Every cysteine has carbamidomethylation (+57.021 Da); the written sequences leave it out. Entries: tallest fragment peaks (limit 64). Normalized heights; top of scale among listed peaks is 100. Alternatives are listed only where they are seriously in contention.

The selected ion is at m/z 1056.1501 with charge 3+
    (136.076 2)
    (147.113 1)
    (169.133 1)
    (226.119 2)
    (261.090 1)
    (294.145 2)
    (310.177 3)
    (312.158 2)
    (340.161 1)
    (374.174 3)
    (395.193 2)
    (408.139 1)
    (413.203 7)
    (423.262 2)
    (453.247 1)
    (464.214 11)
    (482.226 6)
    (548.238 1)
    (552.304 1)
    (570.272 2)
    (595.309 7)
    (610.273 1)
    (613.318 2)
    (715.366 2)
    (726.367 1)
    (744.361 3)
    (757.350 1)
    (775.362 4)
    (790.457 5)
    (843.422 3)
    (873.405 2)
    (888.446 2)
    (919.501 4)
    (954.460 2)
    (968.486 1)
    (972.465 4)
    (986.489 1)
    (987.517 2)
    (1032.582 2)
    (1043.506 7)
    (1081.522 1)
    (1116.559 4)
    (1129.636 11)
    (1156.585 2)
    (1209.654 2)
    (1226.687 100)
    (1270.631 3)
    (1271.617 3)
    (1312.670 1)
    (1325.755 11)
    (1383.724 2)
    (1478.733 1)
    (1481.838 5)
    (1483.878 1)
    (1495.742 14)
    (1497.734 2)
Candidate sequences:
* [Gln->pyro-Glu]-QTVTSLMEIM[Oxidation]YEDMPQNLAEQYEIYK - 0.55
* [Gln->pyro-Glu]-QTVTSLMEIMYEDM[Oxidation]PQNLAEQYEIYK - 0.40
These differ only in where the modification sits.
Source protein: Pyruvate dehydrogenase E1 component subunit alpha (pdhA, P60089)
Taxon: Staphylococcus aureus
Ions assigned (top candidate): y(1) 147.113, y(2) 310.177, y(3) 423.262, y(4) 552.304, y(5) 715.366, y(6) 843.422, y(7) 972.465, y(8) 1043.506, y(9) 1156.585, y(10) 1270.631, y(12) 1495.742, b(3) 312.158, b(4) 413.203, b(6) 613.318, b(7) 744.361, b(8) 873.405, b(9) 986.489, y(7)-H2O 954.460, y(12)-NH3 1478.733, b(3)-H2O 294.145, b(4)-H2O 395.193, b(5)-H2O 482.226, b(6)-H2O 595.309, b(9)-H2O 968.486, internal-PQN 340.161, internal-LME 374.174, internal-YED 408.139, internal-PQNL 453.247, immonium Y 136.076
Likely interfering peptide: FGDDIAGVIVEPVAGNMGVVPPIEGFLQGLR/3 at m/z 1056.23, with b(5) 548.238, b(8) 775.362, y(7) 790.457, b(9) 888.446, y(8) 919.501, b(10) 987.517, y(9) 1032.582, b(11) 1116.559, y(10) 1129.636, y(11) 1226.687, b(13) 1312.670, y(12) 1325.755, b(14) 1383.724, y(14) 1481.838

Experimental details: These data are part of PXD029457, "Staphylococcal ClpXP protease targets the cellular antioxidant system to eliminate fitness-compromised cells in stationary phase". Sample origin: Staphylococcus aureus. The peptides come from proteins digested with trypsin. Instrument | Orbitrap Fusion Lumos.